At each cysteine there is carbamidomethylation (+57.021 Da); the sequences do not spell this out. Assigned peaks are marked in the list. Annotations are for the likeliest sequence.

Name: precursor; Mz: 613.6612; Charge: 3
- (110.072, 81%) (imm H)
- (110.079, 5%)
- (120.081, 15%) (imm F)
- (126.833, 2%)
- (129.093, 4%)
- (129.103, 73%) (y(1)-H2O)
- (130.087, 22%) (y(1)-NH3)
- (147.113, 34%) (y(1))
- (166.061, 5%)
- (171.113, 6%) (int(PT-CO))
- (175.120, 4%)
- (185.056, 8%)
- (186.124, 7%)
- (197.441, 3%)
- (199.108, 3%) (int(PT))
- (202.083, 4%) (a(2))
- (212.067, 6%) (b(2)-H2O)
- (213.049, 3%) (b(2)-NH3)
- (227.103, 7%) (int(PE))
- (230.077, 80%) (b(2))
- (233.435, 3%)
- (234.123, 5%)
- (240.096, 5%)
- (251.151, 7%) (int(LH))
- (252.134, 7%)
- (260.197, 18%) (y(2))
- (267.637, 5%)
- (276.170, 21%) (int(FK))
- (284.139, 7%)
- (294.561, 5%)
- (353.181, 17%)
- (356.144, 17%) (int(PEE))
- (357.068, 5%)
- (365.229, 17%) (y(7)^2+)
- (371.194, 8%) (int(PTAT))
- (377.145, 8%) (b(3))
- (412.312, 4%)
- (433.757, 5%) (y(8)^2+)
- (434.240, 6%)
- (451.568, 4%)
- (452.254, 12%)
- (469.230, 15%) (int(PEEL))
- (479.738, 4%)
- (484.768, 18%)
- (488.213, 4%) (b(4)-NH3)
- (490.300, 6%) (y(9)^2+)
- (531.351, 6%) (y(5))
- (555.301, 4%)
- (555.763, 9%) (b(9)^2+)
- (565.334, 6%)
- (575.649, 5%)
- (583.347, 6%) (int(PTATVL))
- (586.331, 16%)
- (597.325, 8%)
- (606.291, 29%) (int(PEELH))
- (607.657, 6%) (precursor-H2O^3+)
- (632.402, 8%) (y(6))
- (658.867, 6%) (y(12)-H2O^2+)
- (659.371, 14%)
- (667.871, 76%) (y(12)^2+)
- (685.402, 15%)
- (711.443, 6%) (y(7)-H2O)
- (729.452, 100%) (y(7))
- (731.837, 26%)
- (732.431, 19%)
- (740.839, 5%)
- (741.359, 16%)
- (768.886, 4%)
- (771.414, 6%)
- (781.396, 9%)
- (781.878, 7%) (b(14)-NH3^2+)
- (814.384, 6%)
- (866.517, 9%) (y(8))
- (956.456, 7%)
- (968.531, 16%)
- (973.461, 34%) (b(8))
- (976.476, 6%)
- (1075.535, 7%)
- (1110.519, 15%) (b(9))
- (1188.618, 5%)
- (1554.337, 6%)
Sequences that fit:
- DNFKPEELHPTATVLK [0.99]
Theoretical neutral mass: 1837.9574 Da
Error: +2.4 ppm
Intensity explained: 69%
From protein: Nicotinate-nucleotide pyrophosphorylase [carboxylating] (QPRT, Q15274)
Protein's organism: Homo sapiens
Neutral mass: 1837.962 Da

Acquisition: The biological source of the sample is Homo sapiens. Method used for fragmentation: HCD.